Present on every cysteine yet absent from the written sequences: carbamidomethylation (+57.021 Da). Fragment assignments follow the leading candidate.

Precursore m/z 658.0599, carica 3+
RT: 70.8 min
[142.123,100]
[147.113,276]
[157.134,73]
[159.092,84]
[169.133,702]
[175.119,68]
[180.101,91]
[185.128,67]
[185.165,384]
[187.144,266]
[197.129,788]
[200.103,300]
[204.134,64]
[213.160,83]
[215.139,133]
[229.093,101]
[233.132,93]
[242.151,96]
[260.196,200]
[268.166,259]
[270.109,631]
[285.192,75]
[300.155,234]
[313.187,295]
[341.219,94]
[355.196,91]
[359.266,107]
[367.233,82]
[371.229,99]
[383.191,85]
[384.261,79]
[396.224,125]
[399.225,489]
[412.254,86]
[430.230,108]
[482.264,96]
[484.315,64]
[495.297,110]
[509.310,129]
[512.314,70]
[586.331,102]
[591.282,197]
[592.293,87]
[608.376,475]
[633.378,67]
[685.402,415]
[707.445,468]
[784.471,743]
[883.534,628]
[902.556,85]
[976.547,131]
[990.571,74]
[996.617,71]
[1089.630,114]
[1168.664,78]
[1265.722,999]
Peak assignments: {"y_1 +K": 147.113, "y_4 +PGE": 430.230, "y_5 +R": 586.331, "y_6 +V": 685.402, "y_7 +V": 784.471, "y_8 +V": 883.534, "y_9 +I": 996.617, "y_11 +GD": 1168.664, "y_12 +P": 1265.722, "b_2 +VP": 197.129, "b_4 +VA": 367.233, "b_5 +Q": 495.297, "b_6 +L": 608.376, "b_7 +V": 707.445, "b_10 +PGD": 976.547, "b_11 +I": 1089.630, "a_2": 169.133, "internal-LV-CO": 185.165, "internal-AQ": 200.103, "internal-LV": 213.160, "internal-QL": 242.151, "internal-PVA": 268.166, "internal-PGD": 270.109, "internal-AQL": 313.187, "internal-QLV": 341.219, "internal-PGDI": 383.191, "internal-PVAQ": 396.224, "internal-VAQL": 412.254, "internal-PGDIV": 482.264, "internal-PVAQL": 509.310}
Shortlist: {"VPVAQLVPGDIVVVRPGEK": 0.98}
Modifications: none
Monoisotopic mass: 1971.1517 Da
Precursor error: +3.1 ppm
Explained intensity: 74%
Precursor neutral mass: 1971.158 Da
Residues whose order the peaks leave open: V1-P2, V3-A4, G9-D10, P16-E18

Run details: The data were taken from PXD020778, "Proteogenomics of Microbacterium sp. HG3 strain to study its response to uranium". The sample under study is from Microbacterium sp. Experimental condition: strain: HG3. Peptides were generated by digestion with trypsin. Measurements were performed with Q Exactive HF as the instrument.